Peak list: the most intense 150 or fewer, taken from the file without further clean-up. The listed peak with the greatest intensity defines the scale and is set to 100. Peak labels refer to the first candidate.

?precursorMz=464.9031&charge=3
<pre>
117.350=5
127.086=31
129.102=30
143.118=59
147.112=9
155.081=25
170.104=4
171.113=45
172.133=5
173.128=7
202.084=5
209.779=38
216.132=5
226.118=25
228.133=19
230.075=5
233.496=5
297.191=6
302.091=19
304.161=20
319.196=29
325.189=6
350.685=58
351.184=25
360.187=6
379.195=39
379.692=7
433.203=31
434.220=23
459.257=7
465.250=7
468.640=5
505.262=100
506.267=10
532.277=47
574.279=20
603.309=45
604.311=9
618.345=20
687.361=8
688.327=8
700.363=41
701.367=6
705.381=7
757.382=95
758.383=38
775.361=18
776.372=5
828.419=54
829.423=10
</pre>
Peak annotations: 129.102 y1-H2O, 147.112 y1, 216.132 b2, 319.196 y3, 360.187 b4, 434.220 y4, 459.257 b5, 505.262 y5, 506.267 y5 isotope, 574.279 b6, 618.345 y6, 687.361 y7-H2O, 688.327 b7, 705.381 y7, 775.361 b8
Sequences that fit:
#1 KSGSVDNSIADTAK: 0.99
Mods: none | Chemical formula: C56H97N17O24 | Calculated monoisotopic mass: 1391.6892 Da | Mass error: -1.3 ppm | Intensity explained: 26% | Bond coverage: 10 of 13 | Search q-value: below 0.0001 | Neutral mass: 1391.687 Da

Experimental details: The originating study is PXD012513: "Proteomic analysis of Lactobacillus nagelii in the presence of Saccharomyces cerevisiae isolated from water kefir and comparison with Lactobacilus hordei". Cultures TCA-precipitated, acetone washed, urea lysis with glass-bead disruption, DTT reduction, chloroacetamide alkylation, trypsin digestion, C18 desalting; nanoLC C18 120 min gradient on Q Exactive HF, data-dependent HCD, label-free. The enzyme used for digestion was trypsin. MS2 spectra: HCD, acquired on Q Exactive HF.